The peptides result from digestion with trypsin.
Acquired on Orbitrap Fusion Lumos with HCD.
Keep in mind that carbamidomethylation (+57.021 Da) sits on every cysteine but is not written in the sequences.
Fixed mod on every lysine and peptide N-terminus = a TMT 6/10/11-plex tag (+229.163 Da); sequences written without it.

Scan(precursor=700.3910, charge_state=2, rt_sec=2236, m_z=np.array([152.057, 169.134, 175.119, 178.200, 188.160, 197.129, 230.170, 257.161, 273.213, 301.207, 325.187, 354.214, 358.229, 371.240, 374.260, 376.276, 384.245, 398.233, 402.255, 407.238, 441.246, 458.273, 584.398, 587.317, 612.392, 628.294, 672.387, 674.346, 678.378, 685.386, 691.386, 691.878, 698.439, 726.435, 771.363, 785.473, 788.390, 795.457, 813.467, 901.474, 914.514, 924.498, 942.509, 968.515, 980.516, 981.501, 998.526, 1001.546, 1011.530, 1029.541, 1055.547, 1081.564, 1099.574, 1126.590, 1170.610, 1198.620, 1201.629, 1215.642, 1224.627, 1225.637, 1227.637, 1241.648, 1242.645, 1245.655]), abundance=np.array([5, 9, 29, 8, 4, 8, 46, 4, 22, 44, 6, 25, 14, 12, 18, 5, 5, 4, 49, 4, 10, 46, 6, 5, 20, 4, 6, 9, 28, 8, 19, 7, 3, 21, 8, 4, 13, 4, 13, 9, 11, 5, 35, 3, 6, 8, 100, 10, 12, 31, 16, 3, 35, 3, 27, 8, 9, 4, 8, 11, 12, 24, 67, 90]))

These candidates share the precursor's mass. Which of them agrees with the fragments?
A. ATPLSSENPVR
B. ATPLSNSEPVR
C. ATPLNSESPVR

Answer C: ATPLNSESPVR.

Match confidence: very high, 99%
Peak labels: 998.526 (y(9)), 402.255 (b(2)), 230.170 (cleaved tag), 458.273 (y(4)), 301.207 (b(1)), 942.509 (b(7)), 1099.574 (y(10)), 1029.541 (b(8)), 175.119 (y(1)), 354.214 (y(3)-NH3), 273.213 (a(1)), 726.435 (b(5)), 612.392 (b(4)), 691.386 (parent-H2O++), 374.260 (a(2)), 813.467 (b(6)), 788.390 (y(7)), 1011.530 (b(8)-H2O), 371.240 (y(3)), 914.514 (a(7)), 441.246 (y(4)-NH3), 1001.546 (a(8)), 901.474 (y(8)), 169.134 (internal PV-CO), 674.346 (y(6)), 771.363 (y(7)-NH3), 981.501 (y(9)-NH3), 197.129 (internal PV), 691.878 (parent-NH3++), 584.398 (a(4)), 325.187 (internal PLN), 980.516 (y(9)-H2O), 587.317 (y(5)), 924.498 (b(7)-H2O), 384.245 (b(2)-H2O), 257.161 (y(2)-NH3), 628.294 (internal PLNSES), 795.457 (b(6)-H2O), 785.473 (a(6)), 698.439 (a(5)), 1081.564 (y(10)-H2O), 1126.590 (b(9))